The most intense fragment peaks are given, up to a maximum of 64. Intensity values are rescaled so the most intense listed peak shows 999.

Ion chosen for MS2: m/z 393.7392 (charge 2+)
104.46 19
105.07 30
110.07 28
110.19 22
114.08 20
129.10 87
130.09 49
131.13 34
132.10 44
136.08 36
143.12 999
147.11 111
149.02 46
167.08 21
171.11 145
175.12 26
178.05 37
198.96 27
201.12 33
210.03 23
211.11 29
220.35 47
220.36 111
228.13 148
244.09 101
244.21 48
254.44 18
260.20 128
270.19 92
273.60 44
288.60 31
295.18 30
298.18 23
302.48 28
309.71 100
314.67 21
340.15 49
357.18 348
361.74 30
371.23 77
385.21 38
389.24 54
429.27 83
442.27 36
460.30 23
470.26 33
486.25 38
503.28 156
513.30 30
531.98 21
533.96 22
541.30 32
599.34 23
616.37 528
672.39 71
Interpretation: GILNEIK, high; else GLINEIK, very low
Mass alone cannot separate the I and L versions.
Calculated monoisotopic mass: 785.4647 Da
Matched intensity: 67%
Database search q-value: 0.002
Observed mass: 785.464 Da
Marked peaks for the first candidate: 129.10 y_1-H2O, 130.09 y_1-NH3, 143.12 a_2, 147.11 y_1, 171.11 b_2, 228.13 LN internal, 244.09 NE internal, 260.20 y_2, 357.18 LNE internal, 371.23 y_3-H2O, 389.24 y_3, 470.26 ILNE internal, 486.25 y_4-NH3, 503.28 y_4, 599.34 y_5-NH3, 616.37 y_5

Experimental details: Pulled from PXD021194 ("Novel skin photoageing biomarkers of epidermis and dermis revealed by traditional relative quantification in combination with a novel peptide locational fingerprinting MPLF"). Origin (species): Homo sapiens. Peptides were generated by digestion with trypsin. Acquisition was done on Q Exactive.